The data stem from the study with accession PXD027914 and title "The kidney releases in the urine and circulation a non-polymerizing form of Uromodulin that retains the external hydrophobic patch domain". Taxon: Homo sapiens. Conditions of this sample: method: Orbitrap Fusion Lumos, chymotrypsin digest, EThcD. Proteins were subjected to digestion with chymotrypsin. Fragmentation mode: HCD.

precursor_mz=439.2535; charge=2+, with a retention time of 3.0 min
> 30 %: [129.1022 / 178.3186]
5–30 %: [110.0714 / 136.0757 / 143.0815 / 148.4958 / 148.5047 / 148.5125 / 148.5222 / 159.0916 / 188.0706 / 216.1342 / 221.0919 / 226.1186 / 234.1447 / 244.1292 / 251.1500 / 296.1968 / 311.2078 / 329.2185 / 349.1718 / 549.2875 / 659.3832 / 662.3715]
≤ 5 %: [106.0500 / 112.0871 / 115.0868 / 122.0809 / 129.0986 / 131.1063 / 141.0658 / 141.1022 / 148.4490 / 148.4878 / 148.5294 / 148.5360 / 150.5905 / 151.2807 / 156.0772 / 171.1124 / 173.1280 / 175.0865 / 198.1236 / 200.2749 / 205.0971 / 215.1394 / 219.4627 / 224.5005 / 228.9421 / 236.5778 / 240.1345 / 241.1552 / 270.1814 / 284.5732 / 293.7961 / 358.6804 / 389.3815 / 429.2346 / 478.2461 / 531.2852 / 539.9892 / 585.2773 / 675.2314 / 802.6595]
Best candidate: SKLTVDKS
Certainty: 99%
PTMs: none | Molecular formula: C37H68N10O14 | Monoisotopic mass: 876.4916 Da | Neutral mass: 876.492 Da
Ion assignments: 216.1342 b2 | 234.1447 y2 | 662.3715 y6 | 549.2875 y5 | 349.1718 y3 | 329.2185 b3 | 311.2078 b3-H2O | 106.0500 y1 | 198.1236 b2-H2O